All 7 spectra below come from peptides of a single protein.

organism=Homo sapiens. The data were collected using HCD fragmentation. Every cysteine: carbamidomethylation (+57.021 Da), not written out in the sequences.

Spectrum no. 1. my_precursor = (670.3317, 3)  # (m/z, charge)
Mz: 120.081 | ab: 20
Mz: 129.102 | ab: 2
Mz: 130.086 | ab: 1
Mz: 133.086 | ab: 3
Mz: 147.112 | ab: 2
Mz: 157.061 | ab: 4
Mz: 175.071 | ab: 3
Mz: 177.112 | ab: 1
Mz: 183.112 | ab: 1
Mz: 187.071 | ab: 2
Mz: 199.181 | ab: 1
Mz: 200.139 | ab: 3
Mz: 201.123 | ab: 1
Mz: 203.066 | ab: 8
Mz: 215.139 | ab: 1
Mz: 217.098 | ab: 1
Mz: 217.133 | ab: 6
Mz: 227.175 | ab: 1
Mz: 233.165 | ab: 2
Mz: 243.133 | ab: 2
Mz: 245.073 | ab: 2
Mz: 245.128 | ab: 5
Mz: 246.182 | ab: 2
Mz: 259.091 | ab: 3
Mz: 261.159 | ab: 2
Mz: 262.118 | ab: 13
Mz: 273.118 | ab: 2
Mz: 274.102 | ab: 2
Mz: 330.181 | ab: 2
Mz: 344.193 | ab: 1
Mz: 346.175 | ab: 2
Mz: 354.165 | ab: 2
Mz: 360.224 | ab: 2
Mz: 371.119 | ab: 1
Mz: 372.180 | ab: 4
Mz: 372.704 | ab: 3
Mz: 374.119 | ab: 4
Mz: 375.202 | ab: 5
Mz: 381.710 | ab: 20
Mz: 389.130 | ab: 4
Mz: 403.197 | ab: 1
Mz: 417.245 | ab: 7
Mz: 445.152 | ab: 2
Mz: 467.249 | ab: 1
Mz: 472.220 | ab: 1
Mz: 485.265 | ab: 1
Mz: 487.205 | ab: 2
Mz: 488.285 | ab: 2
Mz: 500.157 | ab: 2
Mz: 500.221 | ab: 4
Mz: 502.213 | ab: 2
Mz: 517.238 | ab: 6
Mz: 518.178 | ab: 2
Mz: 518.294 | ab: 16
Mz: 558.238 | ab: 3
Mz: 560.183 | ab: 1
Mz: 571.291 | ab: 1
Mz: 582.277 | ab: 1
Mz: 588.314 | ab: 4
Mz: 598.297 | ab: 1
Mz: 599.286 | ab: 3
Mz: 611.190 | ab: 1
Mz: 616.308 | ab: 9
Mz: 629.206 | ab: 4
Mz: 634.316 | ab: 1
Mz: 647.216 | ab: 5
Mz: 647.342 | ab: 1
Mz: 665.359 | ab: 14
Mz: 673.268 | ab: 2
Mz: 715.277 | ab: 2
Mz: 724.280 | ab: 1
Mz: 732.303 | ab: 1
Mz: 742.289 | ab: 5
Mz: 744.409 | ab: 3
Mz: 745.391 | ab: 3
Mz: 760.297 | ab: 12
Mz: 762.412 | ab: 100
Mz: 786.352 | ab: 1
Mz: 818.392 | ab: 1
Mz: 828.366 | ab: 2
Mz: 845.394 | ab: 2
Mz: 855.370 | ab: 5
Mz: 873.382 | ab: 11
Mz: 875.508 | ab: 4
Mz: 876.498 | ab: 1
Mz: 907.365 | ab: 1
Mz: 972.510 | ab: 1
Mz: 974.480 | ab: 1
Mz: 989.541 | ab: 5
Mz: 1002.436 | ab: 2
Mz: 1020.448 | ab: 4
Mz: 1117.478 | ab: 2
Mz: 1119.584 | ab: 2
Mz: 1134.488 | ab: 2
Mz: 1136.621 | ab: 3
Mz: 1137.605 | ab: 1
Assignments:
m/z 147.112: y1 +K
m/z 246.182: y2 +V
m/z 360.224: y3 +N
m/z 417.245: y4 +G
m/z 518.294: y5 +T
m/z 665.359: y6 +F
m/z 762.412: y7 +P
m/z 381.710: y7++
m/z 989.541: y9 +NI
m/z 203.066: b2 +SD
m/z 274.102: b3 +A
m/z 389.130: b4 +D
m/z 518.178: b5 +E
m/z 647.216: b6 +E
m/z 760.297: b7 +L
m/z 873.382: b8 +L
m/z 1020.448: b9 +F
m/z 1134.488: b10 +N
m/z 129.102: y1-H2O
m/z 130.086: y1-NH3
m/z 647.342: y6-H2O
m/z 744.409: y7-H2O
m/z 745.391: y7-NH3
m/z 372.704: y7-H2O++
m/z 972.510: y9-NH3
m/z 1119.584: y10-NH3
m/z 371.119: b4-H2O
m/z 500.157: b5-H2O
m/z 629.206: b6-H2O
m/z 742.289: b7-H2O
m/z 855.370: b8-H2O
m/z 1002.436: b9-H2O
m/z 1117.478: b10-NH3
m/z 175.071: a2
m/z 732.303: a7
m/z 187.071: internal-DA
m/z 199.181: internal-LL-CO
m/z 215.139: internal-EL-CO
m/z 217.133: internal-PF-CO
m/z 227.175: internal-LL
m/z 233.165: internal-LF-CO
m/z 243.133: internal-EL
m/z 245.128: internal-PF
m/z 259.091: internal-EE
m/z 261.159: internal-LF
m/z 262.118: internal-FN
m/z 273.118: internal-TGN
m/z 346.175: internal-PFT
m/z 374.119: internal-DEE
m/z 375.202: internal-LFN
m/z 403.197: internal-PFTG
m/z 445.152: internal-ADEE
m/z 487.205: internal-DEEL
m/z 488.285: internal-LLFN
m/z 517.238: internal-PFTGN
m/z 616.308: internal-PFTGNV
m/z 120.081: imm. F
Peptide call: SDADEELLFNIPFTGNVK, 0.99

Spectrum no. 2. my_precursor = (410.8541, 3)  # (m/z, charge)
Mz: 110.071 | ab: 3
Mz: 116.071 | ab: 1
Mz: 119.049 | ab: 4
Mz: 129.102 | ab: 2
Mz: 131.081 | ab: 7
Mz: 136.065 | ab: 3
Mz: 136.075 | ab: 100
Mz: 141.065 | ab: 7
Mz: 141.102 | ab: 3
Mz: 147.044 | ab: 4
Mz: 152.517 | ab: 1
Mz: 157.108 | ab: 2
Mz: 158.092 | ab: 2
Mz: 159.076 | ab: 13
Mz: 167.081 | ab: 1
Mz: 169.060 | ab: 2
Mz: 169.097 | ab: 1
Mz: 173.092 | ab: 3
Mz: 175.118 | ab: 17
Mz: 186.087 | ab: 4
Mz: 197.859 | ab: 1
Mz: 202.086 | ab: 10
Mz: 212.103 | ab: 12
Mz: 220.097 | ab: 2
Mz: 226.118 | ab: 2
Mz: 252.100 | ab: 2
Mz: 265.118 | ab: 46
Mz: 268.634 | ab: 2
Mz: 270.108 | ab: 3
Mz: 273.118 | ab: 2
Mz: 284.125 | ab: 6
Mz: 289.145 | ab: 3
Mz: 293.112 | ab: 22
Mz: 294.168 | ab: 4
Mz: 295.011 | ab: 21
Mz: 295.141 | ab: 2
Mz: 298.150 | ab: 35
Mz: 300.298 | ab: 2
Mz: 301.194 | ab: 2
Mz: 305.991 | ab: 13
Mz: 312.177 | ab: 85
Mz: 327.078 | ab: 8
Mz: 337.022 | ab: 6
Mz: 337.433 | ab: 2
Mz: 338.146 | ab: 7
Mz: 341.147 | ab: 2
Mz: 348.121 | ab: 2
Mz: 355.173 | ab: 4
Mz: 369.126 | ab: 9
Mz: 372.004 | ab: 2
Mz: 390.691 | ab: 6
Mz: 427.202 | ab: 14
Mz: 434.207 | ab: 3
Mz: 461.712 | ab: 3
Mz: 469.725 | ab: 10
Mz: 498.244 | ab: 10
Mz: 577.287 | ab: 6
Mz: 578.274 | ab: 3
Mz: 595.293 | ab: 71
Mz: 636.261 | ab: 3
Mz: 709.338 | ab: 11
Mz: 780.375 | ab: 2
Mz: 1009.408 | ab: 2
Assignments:
m/z 175.118: y1 +R
m/z 312.177: y2 +H
m/z 427.202: y3 +D
m/z 498.244: y4 +A
m/z 595.293: y5 +P
m/z 298.150: y5++
m/z 709.338: y6 +N
m/z 355.173: y6++
m/z 780.375: y7 +A
m/z 390.691: y7++
m/z 434.207: y8++ +S
m/z 469.725: y9++ +A
m/z 293.112: b2 +YE
m/z 636.261: b6
m/z 157.108: y1-H2O
m/z 158.092: y1-NH3
m/z 294.168: y2-H2O
m/z 577.287: y5-H2O
m/z 578.274: y5-NH3
m/z 289.145: y5-H2O++
m/z 265.118: a2
m/z 131.081: internal-AS-CO
m/z 141.065: internal-AS-H2O
m/z 141.102: internal-PA-CO
m/z 159.076: internal-AS
m/z 169.097: internal-PA
m/z 186.087: internal-AN
m/z 212.103: internal-NP
m/z 273.118: internal-SAN
m/z 284.125: internal-PAD
m/z 110.071: imm. H
m/z 136.075: imm. Y
Peptide call: YEASANPADHR, 0.99

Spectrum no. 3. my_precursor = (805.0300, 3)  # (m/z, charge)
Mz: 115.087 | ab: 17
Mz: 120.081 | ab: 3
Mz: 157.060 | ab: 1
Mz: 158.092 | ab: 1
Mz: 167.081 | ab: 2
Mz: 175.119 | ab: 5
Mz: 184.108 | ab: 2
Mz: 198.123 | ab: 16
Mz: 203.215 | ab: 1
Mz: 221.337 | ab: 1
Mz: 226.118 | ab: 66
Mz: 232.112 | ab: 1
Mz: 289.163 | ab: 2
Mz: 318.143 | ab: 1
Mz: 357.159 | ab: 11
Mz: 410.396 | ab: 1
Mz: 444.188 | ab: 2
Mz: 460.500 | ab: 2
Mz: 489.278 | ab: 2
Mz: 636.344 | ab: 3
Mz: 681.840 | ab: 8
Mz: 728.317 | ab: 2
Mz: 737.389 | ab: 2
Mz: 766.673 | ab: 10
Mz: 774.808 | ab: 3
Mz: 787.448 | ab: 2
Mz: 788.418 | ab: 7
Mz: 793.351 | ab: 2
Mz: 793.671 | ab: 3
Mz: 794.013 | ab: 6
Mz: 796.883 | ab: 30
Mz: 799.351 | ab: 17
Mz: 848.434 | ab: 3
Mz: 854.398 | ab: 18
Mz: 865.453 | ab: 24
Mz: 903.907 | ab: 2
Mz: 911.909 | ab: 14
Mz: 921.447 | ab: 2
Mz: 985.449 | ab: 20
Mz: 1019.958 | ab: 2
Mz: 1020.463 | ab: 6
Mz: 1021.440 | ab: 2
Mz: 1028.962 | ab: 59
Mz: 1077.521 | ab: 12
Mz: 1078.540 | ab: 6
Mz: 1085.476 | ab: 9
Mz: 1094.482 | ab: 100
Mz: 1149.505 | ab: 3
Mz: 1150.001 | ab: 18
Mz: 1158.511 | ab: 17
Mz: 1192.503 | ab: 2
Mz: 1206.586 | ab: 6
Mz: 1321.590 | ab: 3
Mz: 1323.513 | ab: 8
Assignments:
m/z 175.119: y1 +R
m/z 289.163: y2 +N
m/z 489.278: y4 +SL
m/z 636.344: y5 +F
m/z 737.389: y6 +T
m/z 865.453: y7 +Q
m/z 1077.521: y9 +PD
m/z 1206.586: y10 +E
m/z 681.840: y11++ +R
m/z 796.883: y13++ +TE
m/z 854.398: y14++ +D
m/z 911.909: y15++ +D
m/z 985.449: y16++ +F
m/z 1028.962: y17++ +S
m/z 1094.482: y18++ +M
m/z 1158.511: y19++ +Q
m/z 226.118: b2 +PQ
m/z 357.159: b3 +M
m/z 444.188: b4 +S
m/z 774.808: b13++
m/z 158.092: y1-NH3
m/z 848.434: y7-NH3
m/z 1019.958: y17-H2O++
m/z 1020.463: y17-NH3++
m/z 1085.476: y18-H2O++
m/z 1149.505: y19-H2O++
m/z 1150.001: y19-NH3++
m/z 198.123: a2
m/z 799.351: prec-NH3+++
m/z 120.081: imm. F
Peptide call: PQMSFDDTEREPDQTFSLNR, 0.99

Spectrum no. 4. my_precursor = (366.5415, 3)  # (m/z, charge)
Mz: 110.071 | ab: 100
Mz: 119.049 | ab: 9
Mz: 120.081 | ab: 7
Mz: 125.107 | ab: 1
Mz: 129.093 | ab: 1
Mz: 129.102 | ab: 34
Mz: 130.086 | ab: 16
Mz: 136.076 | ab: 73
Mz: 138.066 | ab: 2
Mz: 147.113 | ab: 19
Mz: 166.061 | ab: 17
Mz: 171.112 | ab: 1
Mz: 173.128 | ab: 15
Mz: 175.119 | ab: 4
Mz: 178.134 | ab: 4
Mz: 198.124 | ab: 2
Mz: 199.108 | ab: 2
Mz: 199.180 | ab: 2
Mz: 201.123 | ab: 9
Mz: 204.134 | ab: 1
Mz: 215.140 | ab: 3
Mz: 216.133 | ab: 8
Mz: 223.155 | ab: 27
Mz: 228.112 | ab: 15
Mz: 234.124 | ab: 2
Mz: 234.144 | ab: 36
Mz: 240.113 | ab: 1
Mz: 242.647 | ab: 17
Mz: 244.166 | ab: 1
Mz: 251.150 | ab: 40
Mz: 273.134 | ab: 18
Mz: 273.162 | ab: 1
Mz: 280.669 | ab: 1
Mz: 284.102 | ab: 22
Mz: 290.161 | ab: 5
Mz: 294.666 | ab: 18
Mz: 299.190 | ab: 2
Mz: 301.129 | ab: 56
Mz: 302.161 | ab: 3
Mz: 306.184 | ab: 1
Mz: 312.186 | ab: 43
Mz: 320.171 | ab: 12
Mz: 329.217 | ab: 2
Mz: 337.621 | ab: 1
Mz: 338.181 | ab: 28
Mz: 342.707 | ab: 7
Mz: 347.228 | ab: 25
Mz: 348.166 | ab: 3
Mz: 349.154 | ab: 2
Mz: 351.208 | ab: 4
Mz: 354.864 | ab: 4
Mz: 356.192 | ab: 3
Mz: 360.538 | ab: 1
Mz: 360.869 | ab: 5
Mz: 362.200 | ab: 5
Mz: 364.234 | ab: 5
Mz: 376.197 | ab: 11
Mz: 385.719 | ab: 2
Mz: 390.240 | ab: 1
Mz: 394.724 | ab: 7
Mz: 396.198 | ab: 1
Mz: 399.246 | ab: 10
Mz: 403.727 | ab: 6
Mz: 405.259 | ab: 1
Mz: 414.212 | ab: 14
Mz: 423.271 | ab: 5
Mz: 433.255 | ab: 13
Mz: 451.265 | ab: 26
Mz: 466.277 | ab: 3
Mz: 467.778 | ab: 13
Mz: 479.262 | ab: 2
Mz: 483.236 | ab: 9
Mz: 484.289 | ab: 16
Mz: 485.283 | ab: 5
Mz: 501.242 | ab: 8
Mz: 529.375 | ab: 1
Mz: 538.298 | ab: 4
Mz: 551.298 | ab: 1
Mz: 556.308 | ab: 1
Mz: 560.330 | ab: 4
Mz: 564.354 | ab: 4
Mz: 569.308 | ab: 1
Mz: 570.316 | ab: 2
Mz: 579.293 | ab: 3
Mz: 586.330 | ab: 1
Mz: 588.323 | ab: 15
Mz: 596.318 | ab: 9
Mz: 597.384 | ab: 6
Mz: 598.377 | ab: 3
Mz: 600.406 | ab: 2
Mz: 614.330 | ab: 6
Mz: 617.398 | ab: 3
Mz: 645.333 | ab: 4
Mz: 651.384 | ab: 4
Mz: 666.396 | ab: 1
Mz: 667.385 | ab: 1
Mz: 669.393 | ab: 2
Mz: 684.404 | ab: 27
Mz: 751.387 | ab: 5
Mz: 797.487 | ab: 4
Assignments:
m/z 147.113: y1 +K
m/z 234.144: y2 +S
m/z 347.228: y3 +I
m/z 484.289: y4 +H
m/z 242.647: y4++
m/z 299.190: y5++ +I
m/z 684.404: y6 +S
m/z 342.707: y6++
m/z 797.487: y7 +L
m/z 399.246: y7++
m/z 467.778: y8++ +H
m/z 312.186: y8+++
m/z 301.129: b2 +YH
m/z 414.212: b3 +L
m/z 501.242: b4 +S
m/z 614.330: b5 +I
m/z 751.387: b6 +H
m/z 376.197: b6++
m/z 129.102: y1-H2O
m/z 130.086: y1-NH3
m/z 216.133: y2-H2O
m/z 329.217: y3-H2O
m/z 466.277: y4-H2O
m/z 666.396: y6-H2O
m/z 390.240: y7-H2O++
m/z 396.198: b3-H2O
m/z 483.236: b4-H2O
m/z 596.318: b5-H2O
m/z 273.134: a2
m/z 586.330: a5
m/z 360.538: prec-H2O+++
m/z 360.869: prec-NH3+++
m/z 173.128: internal-LS-CO
m/z 201.123: internal-LS
m/z 223.155: internal-HL-CO
m/z 251.150: internal-HL
m/z 320.171: internal-HLS-H2O
m/z 338.181: internal-HLS
m/z 364.234: internal-IHI
m/z 451.265: internal-HLSI
m/z 110.071: imm. H
m/z 136.076: imm. Y
Peptide call: YHLSIHISK, 0.99

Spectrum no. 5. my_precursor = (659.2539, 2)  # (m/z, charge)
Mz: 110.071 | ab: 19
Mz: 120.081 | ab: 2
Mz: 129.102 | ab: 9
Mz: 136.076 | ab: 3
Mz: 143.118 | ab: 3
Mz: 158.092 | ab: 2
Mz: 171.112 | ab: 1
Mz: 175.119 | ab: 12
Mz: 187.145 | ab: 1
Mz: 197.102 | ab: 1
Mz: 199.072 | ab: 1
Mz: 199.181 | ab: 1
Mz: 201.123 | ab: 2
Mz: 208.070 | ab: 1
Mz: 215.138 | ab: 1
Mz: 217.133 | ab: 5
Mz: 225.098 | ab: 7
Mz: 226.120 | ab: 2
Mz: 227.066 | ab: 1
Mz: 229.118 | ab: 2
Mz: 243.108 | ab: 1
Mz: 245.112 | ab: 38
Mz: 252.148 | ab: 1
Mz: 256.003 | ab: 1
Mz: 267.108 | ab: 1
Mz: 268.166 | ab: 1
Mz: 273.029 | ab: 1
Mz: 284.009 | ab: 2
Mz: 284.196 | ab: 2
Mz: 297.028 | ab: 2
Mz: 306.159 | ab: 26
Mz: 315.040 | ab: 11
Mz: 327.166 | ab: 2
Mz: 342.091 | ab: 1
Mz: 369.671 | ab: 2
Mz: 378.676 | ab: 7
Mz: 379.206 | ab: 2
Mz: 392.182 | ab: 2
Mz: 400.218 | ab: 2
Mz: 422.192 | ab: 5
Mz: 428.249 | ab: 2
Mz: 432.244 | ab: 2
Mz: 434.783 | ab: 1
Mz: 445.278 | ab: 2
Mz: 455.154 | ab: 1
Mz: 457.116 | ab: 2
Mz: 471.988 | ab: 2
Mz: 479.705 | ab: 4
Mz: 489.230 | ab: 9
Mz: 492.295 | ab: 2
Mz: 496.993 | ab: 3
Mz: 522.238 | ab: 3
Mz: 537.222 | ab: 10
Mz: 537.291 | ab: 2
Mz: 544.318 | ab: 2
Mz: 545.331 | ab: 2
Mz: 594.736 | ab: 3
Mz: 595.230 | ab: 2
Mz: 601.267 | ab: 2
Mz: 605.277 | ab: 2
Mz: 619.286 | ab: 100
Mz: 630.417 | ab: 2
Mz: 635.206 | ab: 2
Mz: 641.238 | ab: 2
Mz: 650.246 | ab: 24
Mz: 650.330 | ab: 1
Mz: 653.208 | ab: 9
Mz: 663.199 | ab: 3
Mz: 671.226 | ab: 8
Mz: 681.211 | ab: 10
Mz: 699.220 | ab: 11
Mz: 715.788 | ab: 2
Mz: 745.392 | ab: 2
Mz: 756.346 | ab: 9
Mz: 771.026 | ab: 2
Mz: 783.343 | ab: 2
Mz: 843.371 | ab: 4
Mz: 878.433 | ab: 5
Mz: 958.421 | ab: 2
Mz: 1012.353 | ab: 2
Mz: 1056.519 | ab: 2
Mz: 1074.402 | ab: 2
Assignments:
m/z 175.119: y1 +R
m/z 306.159: y2 +M
m/z 522.238: y4 +SE
m/z 619.286: y5 +P
m/z 756.346: y6 +H
m/z 378.676: y6++
m/z 843.371: y7 +S
m/z 422.192: y7++
m/z 479.705: y8++ +D
m/z 537.222: y9++ +D
m/z 594.736: y10++ +D
m/z 699.220: b6
m/z 1012.353: b9 +PSE
m/z 158.092: y1-NH3
m/z 369.671: y6-H2O++
m/z 227.066: b2-H2O
m/z 342.091: b3-H2O
m/z 457.116: b4-H2O
m/z 681.211: b6-H2O
m/z 671.226: a6
m/z 650.246: prec-H2O++
m/z 197.102: internal-SH-CO
m/z 225.098: internal-SH
m/z 455.154: internal-DDSH
m/z 110.071: imm. H
Peptide call: EDDDSHPSEMR, 0.99

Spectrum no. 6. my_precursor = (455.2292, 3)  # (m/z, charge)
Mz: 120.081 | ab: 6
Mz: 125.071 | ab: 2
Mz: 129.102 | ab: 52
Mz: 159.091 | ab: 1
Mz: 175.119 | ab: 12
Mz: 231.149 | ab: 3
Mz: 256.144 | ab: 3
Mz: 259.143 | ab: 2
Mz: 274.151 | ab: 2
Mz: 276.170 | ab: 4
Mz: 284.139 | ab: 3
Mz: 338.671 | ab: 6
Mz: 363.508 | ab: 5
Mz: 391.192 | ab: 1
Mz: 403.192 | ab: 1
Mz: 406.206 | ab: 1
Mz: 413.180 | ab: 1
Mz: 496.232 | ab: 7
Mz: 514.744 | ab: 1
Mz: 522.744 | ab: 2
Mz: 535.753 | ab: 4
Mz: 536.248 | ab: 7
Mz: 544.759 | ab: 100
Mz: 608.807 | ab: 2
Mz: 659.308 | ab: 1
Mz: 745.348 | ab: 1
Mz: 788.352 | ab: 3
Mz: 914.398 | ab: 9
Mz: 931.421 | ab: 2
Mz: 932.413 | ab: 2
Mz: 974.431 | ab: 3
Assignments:
m/z 175.119: y1 +R
m/z 391.192: y3 +TD
m/z 274.151: y4++ +R
m/z 338.671: y5++ +E
m/z 403.192: y6++ +E
m/z 496.232: y7++ +W
m/z 544.759: y8++ +P
m/z 363.508: y8+++
m/z 608.807: y9++ +K
m/z 406.206: y9+++
m/z 276.170: b2 +FK
m/z 659.308: y5-NH3
m/z 788.352: y6-NH3
m/z 974.431: y7-NH3
m/z 535.753: y8-H2O++
m/z 536.248: y8-NH3++
m/z 259.143: b2-NH3
m/z 256.144: internal-PW-CO
m/z 284.139: internal-PW
m/z 413.180: internal-PWE
m/z 120.081: imm. F
m/z 159.091: imm. W
Peptide call: FKPWEERTDR, 0.99

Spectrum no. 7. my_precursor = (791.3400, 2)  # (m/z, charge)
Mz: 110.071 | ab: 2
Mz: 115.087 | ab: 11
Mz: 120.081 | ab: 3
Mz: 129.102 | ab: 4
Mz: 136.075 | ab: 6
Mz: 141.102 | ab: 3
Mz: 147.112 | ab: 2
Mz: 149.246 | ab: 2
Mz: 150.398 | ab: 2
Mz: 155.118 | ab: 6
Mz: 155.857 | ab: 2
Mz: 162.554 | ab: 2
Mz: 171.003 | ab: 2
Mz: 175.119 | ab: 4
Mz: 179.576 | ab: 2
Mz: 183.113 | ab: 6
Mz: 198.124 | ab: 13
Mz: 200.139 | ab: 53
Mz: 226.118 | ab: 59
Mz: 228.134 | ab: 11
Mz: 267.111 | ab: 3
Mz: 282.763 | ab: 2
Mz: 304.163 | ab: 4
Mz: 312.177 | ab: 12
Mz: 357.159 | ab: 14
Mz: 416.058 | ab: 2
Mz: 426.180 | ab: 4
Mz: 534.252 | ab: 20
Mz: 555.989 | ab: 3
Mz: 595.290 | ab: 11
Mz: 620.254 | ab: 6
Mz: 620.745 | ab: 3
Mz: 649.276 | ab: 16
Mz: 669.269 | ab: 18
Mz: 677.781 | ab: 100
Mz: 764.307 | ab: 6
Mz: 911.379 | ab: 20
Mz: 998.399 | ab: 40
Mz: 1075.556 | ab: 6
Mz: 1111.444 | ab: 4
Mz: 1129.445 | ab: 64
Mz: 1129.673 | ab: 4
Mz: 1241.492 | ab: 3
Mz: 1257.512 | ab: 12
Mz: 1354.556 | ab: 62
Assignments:
m/z 304.163: y2 +RE
m/z 534.252: y4 +TE
m/z 649.276: y5 +D
m/z 764.307: y6 +D
m/z 911.379: y7 +F
m/z 998.399: y8 +S
m/z 1129.445: y9 +M
m/z 1257.512: y10 +Q
m/z 1354.556: y11 +P
m/z 677.781: y11++
m/z 228.134: b2 +NI
m/z 1111.444: y9-H2O
m/z 620.254: y10-H2O++
m/z 620.745: y10-NH3++
m/z 669.269: y11-NH3++
m/z 200.139: a2
m/z 198.124: internal-PQ-CO
m/z 226.118: internal-PQ
m/z 357.159: internal-PQM
m/z 120.081: imm. F
Peptide call: NIPQMSFDDTERE, 0.90

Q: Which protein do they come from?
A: PITH domain-containing protein 1 (PITHD1, Q9GZP4).

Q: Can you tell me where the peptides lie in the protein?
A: FKPWEERTDR (55-64), SDADEELLFNIPFTGNVK (70-87), EDDDSHPSEMR (96-106), NIPQMSFDDTERE (110-122), PQMSFDDTEREPDQTFSLNR (112-131), YHLSIHISK (150-158), YEASANPADHR (189-199).

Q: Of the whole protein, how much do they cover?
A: They cover 38% of the protein, 81 of its 211 residues.